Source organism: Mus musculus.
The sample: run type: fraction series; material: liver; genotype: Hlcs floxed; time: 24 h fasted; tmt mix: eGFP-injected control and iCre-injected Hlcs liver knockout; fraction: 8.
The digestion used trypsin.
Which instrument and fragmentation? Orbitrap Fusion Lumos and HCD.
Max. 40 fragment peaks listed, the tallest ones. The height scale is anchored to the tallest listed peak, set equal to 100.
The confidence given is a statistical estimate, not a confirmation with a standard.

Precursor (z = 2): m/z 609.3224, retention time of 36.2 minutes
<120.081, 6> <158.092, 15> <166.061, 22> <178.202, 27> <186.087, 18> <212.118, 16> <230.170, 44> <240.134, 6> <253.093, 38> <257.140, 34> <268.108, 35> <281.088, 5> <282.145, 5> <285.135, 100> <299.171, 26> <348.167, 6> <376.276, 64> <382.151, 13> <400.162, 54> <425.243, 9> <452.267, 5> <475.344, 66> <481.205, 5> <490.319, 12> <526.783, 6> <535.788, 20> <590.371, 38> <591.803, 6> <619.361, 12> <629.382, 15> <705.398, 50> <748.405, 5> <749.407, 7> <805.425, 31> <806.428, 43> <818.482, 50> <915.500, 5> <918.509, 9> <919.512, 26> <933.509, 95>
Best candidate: FHDIDDVK(+229.16) - firm
Mods: a TMT 6/10/11-plex tag on K8
Formula: C52[13C]4H85N12[15N]O17
Calculated mass: 1216.6291 Da
Mass error: +0.9 ppm
Matched intensity: 66%
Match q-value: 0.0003
Protein's organism: Mus musculus
Order not shown by the fragments: none
Fragment ions:
* 376.276 = y(1) +K(+229.16)
* 475.344 = y(2) +V
* 590.371 = y(3) +D
* 705.398 = y(4) +D
* 818.482 = y(5) +I
* 933.509 = y(6) +D
* 535.788 = y(7) 2+ +H
* 285.135 = b(2) +FH
* 400.162 = b(3) +D
* 915.500 = y(6)-H2O
* 526.783 = y(7)-H2O 2+
* 382.151 = b(3)-H2O
* 257.140 = a(2)
* 253.093 = internal HD
* 481.205 = internal HDID
* 120.081 = imm F
* 230.170 = intact tag